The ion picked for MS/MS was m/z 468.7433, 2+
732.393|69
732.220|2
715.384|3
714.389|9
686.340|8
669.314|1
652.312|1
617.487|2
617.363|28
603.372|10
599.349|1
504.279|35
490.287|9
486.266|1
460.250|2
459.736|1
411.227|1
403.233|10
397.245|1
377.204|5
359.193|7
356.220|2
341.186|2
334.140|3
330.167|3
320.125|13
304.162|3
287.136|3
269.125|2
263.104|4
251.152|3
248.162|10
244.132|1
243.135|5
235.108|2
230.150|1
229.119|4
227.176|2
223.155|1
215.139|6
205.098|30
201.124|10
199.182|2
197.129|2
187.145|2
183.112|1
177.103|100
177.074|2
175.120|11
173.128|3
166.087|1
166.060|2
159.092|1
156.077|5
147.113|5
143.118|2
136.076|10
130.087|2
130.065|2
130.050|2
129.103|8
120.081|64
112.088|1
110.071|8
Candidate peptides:
1) GFDLTVER, confident, 99%
Chemical formula: C41H65N11O14
Precursor mass error: +0.9 ppm
Share of listed intensity explained: 74%
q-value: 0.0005
Precursor neutral mass: 935.472 Da
Stretches of unproven order: G1-F2
Fragment annotation: 112.088 -> imm(R-NH3), 120.081 -> imm(F), 173.128 -> TV-CO internal, 175.120 -> y1, 177.103 -> a2, 183.112 -> TV-H2O internal, 187.145 -> LT-CO internal, 197.129 -> LT-H2O internal, 201.124 -> TV internal, 205.098 -> b2, 215.139 -> LT internal, 229.119 -> DL internal, 235.108 -> FD-CO internal, 244.132 -> y4-NH3^2, 263.104 -> FD internal, 287.136 -> y2-NH3, 304.162 -> y2, 320.125 -> b3, 330.167 -> DLT internal, 403.233 -> y3, 459.736 -> p-H2O^2, 486.266 -> y4-H2O, 504.279 -> y4, 599.349 -> y5-H2O, 617.363 -> y5, 732.393 -> y6

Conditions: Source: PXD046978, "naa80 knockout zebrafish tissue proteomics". Biological source: Danio rerio. Recorded for this sample: material: gut; genotype: wild type. Digested with trypsin. Acquisition details: instrument Orbitrap Exploris 480, fragmentation HCD.